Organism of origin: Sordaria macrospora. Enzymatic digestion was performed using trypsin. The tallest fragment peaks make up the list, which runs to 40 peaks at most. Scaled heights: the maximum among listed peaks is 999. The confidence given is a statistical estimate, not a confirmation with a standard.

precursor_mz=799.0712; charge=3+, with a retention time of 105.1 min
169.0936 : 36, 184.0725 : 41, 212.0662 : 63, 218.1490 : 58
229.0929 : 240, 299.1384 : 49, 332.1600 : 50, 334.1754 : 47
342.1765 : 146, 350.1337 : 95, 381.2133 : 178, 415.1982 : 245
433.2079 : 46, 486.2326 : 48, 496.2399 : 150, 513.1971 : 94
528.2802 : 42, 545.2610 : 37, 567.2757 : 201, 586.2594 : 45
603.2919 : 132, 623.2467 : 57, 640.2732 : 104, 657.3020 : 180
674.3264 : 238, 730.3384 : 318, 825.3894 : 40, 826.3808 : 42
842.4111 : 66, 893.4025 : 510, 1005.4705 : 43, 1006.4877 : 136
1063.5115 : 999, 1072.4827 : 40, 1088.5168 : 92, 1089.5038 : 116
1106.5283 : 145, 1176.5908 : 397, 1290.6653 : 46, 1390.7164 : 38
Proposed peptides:
1. NNLNFAPAYTILGIYYADYAK | confident, 99%
Chemical formula: C114H163N25O32; Calculated mass: 2394.1896 Da; Error: +0.9 ppm; Matched intensity: 86%; Cleavages seen: 16 of 20; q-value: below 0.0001; Protein's organism: Sordaria macrospora; Neutral mass: 2394.192 Da
Peak labels:
- 212.0662: b2-NH3
- 218.1490: y2
- 229.0929: b2
- 332.1600: int(PAY)
- 334.1754: int(GIY)
- 342.1765: b3
- 350.1337: int(YAD)
- 381.2133: y3
- 433.2079: int(PAYT)
- 496.2399: y4
- 513.1971: int(YYAD)
- 567.2757: y5
- 586.2594: b5-NH3
- 603.2919: b5
- 657.3020: b6-NH3
- 674.3264: b6
- 730.3384: y6
- 825.3894: b8-NH3
- 842.4111: b8
- 893.4025: y7
- 1005.4705: b9
- 1006.4877: y8
- 1063.5115: y9
- 1088.5168: b10-H2O
- 1089.5038: b10-NH3
- 1106.5283: b10
- 1176.5908: y10
- 1390.7164: y12